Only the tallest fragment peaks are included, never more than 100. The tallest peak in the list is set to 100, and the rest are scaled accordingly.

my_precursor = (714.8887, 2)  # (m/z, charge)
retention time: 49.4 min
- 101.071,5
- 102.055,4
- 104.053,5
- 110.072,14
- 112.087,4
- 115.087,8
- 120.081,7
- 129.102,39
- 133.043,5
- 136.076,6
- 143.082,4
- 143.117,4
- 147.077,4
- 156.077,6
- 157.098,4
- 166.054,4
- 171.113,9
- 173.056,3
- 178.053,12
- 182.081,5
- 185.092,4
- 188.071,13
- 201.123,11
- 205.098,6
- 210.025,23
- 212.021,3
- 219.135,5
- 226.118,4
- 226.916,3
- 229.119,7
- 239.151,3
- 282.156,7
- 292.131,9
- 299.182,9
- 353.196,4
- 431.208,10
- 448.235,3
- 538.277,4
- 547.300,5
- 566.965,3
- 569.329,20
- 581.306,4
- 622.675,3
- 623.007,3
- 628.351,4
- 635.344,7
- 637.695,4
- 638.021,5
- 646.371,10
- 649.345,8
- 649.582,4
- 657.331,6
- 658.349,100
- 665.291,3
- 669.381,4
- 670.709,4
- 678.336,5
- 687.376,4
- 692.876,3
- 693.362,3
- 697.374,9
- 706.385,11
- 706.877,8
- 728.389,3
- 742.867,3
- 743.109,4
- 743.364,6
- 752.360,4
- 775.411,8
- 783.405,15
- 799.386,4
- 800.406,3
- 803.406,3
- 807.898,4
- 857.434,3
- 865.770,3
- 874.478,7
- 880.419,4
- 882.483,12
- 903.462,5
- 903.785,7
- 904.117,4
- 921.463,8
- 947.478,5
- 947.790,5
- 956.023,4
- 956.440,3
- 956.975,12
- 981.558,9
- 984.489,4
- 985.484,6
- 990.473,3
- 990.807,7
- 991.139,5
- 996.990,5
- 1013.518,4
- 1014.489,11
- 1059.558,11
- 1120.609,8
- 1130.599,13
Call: AARAGQVEVVRC(cam)L
Probability: 99%
Other candidates: none
Modifications: carbamidomethylation on C12 | Molecular formula: C59H105N21O18S | Calculated monoisotopic mass: 1427.7667 Da | Mass error: -2.7 ppm | Explained intensity: 29% | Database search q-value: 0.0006 | Protein: Ankyrin-2 (ANK2, Q01484) | Residues: 471-483 | Cleavage: one end was not made by the enzyme | Residues whose order the peaks leave open: G5-Q6
Ions assigned: y2 +C(cam)L (292.131), y3 +R (448.235), y4 +V (547.300), y5 +V (646.371), y6 +E (775.411), y7 +V (874.478), y9 +GQ (1059.558), y10 +A (1130.599), b2 +AA (143.082), b3 +R (299.182), b8 (783.405), b9 +V (882.483), b10 +V (981.558), b11(2+) +R (569.329), b12(2+) +C(cam) (649.345), y3-17 (431.208), y11-17(2+) (635.344), b3-17 (282.156), b4-17 (353.196), b6-17 (538.277), b11-17 (1120.609), a2 (115.087), precursor-17(2+) (706.385), Imm-Q (101.071), Imm-E (102.055), Imm-R-17 (112.087), Imm-C(cam) (133.043)

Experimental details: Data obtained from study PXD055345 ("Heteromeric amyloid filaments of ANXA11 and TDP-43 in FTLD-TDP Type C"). The sample under study is from Homo sapiens. Sample details: material: prefrontal cortex, sarkosyl-insoluble filament extract; clinical group: FTLD-TDP type C; extract: sarkosyl-insoluble, chymotrypsin digest; fraction: 3. Digested with chymotrypsin. The peptide ions were fragmented by HCD; the mass spectrometer was Q Exactive Plus.